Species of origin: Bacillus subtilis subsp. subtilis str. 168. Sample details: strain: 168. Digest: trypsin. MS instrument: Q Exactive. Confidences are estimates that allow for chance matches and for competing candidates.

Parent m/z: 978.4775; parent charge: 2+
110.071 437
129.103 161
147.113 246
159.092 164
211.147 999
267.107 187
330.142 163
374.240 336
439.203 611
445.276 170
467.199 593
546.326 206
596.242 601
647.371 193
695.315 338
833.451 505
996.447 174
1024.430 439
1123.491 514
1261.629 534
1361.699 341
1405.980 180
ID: SGNAHEVDDVVWTTAGGIK
Confidence in the match: firm
PTMs: none
Share of listed intensity explained: 79%
Backbone bonds with an ion: 11 of 18
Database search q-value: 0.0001
Taxon: Bacillus subtilis
Measured neutral mass: 1954.940 Da
Stretches of unproven order: S1-A4, D8-V10, G16-I18
Identified fragments:
m/z 110.071: Imm-H
m/z 129.103: y1-H2O
m/z 147.113: y1
m/z 159.092: Imm-W
m/z 267.107: int HE
m/z 330.142: b4
m/z 374.240: y4
m/z 439.203: a5
m/z 445.276: y5
m/z 467.199: b5
m/z 546.326: y6
m/z 596.242: b6
m/z 647.371: y7
m/z 695.315: b7
m/z 833.451: y8
m/z 1024.430: b10
m/z 1123.491: b11
m/z 1261.629: y12